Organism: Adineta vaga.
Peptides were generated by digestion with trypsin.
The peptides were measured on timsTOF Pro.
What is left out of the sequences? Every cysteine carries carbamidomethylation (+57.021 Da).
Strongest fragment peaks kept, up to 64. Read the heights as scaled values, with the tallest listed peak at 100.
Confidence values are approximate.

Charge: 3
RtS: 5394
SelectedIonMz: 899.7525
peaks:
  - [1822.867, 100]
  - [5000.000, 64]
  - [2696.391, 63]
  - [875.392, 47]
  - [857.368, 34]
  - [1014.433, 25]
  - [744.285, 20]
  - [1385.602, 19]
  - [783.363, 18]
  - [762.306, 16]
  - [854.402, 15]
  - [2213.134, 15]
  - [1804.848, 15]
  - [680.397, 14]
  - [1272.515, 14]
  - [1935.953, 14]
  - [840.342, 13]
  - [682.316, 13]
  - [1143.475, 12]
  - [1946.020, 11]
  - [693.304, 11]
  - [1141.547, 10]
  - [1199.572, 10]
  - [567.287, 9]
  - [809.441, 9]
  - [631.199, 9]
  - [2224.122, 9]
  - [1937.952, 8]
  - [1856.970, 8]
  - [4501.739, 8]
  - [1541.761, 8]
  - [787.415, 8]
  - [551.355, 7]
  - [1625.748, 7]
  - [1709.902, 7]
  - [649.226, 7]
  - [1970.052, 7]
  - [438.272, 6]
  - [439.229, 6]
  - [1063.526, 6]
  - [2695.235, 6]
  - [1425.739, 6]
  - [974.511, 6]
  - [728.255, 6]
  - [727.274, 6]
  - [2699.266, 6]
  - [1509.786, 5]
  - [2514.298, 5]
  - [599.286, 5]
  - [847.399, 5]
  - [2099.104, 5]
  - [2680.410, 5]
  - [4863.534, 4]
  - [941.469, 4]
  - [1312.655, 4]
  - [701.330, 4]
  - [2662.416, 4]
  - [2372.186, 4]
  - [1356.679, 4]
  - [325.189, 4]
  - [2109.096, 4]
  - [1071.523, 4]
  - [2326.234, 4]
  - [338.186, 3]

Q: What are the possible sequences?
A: SSNDNMLIPVAGIIEECATDQTYR, 99%

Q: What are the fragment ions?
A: 338.19: y2; 439.23: y3; 567.29: y4; 682.32: y5; 783.36: y6; 854.40: y7; 1014.43: y8; 1143.48: y9; 1272.52: y10; 1385.60: y11; 693.30: y11++; 1822.87: y16; 1935.95: y17; 649.23: b6; 762.31: b7; 875.39: b8; 1071.52: b10; 1199.57: b12; 1312.66: b13; 1425.74: b14; 1804.85: y16-H2O; 847.40: a8; 325.19: internal-PVAG; 438.27: internal-PVAGI; 551.36: internal-PVAGII

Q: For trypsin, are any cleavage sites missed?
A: No missed cleavages.

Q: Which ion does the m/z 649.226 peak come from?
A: m/z 649.226, ion b6, the first 6 residues (SSNDNM), charge 1+.

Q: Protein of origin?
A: Clathrin/coatomer adaptor adaptin-like N-terminal domain-containing protein (EDS130_LOCUS30267, A0A815DA40, Adineta ricciae), residues 297 to 320; number of other genes with the same peptide: 2.